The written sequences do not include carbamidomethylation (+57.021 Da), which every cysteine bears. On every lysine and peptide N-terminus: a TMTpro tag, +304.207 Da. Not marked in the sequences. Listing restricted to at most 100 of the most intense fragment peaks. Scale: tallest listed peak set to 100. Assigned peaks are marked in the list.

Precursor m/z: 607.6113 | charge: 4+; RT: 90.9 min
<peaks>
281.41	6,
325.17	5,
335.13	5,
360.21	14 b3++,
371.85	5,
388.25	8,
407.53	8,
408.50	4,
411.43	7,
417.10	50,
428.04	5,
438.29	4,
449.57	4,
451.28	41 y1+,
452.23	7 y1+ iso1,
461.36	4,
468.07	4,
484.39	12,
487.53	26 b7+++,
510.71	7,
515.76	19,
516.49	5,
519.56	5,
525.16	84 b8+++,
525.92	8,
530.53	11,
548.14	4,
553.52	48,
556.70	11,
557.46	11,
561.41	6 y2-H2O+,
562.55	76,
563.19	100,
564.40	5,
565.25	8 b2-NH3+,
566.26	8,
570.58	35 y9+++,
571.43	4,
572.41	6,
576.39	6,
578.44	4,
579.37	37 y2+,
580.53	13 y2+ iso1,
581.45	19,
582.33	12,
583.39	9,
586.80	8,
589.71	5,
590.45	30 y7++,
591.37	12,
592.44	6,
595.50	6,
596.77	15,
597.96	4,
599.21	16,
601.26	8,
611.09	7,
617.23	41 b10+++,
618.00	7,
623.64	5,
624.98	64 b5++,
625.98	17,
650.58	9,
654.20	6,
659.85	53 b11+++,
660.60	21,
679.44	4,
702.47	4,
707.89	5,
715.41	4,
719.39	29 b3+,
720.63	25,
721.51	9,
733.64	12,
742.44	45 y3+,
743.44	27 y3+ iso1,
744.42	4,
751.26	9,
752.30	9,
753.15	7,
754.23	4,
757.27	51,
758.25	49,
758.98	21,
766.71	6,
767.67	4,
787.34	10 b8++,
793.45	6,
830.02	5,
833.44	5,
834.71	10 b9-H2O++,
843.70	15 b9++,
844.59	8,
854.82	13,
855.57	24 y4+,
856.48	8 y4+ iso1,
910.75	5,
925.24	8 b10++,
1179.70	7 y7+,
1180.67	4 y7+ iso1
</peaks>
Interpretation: YNHPKPNLLYQK (0.99)
Formula: C95[13C]21H182N22[15N]6O27 | Theoretical neutral mass: 2426.4256 Da | Precursor mass error: -3.9 ppm | Explained intensity: 41% | Bond coverage: 7 of 11 | Protein: G patch domain-containing protein 4 (GPATCH4, Q5T3I0) | Measured neutral mass: 2426.416 Da | Order not fixed by the main ion series: Y1-H3, P4-K5, P6-N7

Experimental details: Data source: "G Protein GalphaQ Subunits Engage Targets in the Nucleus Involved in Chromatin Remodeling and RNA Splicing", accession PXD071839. The analysed material came from Homo sapiens. The digesting enzyme was trypsin. Spectra from Orbitrap Fusion, fragmentation method CID. Low-resolution MS/MS; allow 0.5 m/z on fragment masses.